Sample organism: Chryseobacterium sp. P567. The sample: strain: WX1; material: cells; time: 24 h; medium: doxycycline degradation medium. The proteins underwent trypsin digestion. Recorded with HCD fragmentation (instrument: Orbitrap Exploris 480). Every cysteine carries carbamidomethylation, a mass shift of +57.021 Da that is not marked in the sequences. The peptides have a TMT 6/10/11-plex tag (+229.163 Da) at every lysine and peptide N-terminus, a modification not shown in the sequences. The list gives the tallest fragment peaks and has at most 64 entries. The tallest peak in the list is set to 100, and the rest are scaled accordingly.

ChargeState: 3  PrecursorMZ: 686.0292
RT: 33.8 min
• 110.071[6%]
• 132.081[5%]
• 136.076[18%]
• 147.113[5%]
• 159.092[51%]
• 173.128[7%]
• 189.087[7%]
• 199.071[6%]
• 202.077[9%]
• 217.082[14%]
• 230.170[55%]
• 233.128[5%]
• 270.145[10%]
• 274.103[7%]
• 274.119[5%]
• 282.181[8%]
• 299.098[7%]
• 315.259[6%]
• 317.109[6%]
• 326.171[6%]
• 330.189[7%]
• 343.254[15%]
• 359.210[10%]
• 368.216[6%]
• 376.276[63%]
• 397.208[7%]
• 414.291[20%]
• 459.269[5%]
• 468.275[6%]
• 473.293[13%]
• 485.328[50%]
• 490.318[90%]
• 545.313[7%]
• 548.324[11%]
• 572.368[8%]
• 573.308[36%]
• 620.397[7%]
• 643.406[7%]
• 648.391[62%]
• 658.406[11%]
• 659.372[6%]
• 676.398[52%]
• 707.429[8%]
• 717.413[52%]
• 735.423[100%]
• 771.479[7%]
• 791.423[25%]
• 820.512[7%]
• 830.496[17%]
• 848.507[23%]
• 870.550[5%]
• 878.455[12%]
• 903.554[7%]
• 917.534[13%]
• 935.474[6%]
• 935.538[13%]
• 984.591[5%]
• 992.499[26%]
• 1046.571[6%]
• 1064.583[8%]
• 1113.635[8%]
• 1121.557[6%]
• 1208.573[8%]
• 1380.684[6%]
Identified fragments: y1 +K (376.276) | y2 +N (490.318) | y3 +W (676.398) | y4 +D (791.423) | y5 +S (878.455) | y6 +G (935.474) | y7 +G (992.499) | y9 +SE (1208.573) | b1 +L (343.254) | b2 +A (414.291) | b3 +A (485.328) | b4 +Y (648.391) | b5 +S (735.423) | b6 +I (848.507) | b7 +S (935.538) | b8 +E (1064.583) | b12 (1380.684) | y2-NH3 (473.293) | y3-NH3 (659.372) | y3-NH3++ (330.189) | b5-H2O (717.413) | b6-H2O (830.496) | b7-H2O (917.534) | b8-H2O (1046.571) | a1 (315.259) | a4 (620.397) | a5 (707.429) | a6 (820.512) | internal SE-CO (189.087) | internal SE-H2O (199.071) | internal SE (217.082) | internal SEG (274.103) | internal GGSD (317.109) | Y immonium (136.076) | W immonium (159.092) | cleaved tag (230.170)
Peptide: LAAYSISEGGSDWNK
Probability correct: 99%
Lower-ranked matches: none in contention
Elemental formula: C86[13C]8H144N20[15N]2O29; Monoisotopic mass: 2055.0679 Da; Bonds covered: 14 of 14; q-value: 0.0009; Cleavage: one end was not made by the enzyme; Residues whose order the peaks leave open: none